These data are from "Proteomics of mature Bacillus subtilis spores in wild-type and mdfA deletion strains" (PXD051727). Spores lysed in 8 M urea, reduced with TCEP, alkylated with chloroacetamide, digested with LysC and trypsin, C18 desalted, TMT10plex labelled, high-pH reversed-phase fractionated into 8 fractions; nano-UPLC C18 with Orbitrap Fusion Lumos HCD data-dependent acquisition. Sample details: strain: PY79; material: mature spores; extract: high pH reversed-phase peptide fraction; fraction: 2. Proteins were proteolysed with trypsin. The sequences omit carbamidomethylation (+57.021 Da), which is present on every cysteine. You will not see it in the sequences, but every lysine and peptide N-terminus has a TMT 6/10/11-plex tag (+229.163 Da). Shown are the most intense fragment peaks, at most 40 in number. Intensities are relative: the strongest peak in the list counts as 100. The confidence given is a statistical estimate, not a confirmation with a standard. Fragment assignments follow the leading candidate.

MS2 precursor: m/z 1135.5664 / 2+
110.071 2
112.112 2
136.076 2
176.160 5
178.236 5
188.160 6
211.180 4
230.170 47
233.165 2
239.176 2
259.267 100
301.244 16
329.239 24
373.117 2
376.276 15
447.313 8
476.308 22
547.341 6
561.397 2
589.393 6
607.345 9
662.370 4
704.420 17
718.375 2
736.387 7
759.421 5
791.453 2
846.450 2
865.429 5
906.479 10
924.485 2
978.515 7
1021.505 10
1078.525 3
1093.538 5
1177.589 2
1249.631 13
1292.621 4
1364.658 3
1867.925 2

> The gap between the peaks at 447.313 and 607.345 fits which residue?
The interval measures 160.032 and matches cysteine (C) with carbamidomethylation, residue mass 160.031.

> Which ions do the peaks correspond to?
376.276 -> y1 +K, 447.313 -> y2 +A, 607.345 -> y3 +C, 736.387 -> y4 +E, 865.429 -> y5 +E, 978.515 -> y6 +I, 1093.538 -> y7 +D, 1249.631 -> y9 +GV, 1364.658 -> y10 +D, 329.239 -> b1 +V, 476.308 -> b2 +F, 589.393 -> b3 +I, 704.420 -> b4 +D, 791.453 -> b5 +S, 906.479 -> b6 +D, 1021.505 -> b7 +D, 1078.525 -> b8 +G, 1177.589 -> b9 +V, 1292.621 -> b10 +D, 718.375 -> y4-H2O, 301.244 -> a1, 561.397 -> a3, 230.170 -> intact tag

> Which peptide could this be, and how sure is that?
* VFIDSDDGVDIEECAK: secure

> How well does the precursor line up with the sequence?
m/z calculated: 1135.5668. Resulting error: -0.3 ppm.

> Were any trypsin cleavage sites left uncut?
None present.

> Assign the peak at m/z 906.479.
Ion: b6. m/z: 906.479. Corresponds to the first 6 residues (VFIDSD), charge 1+.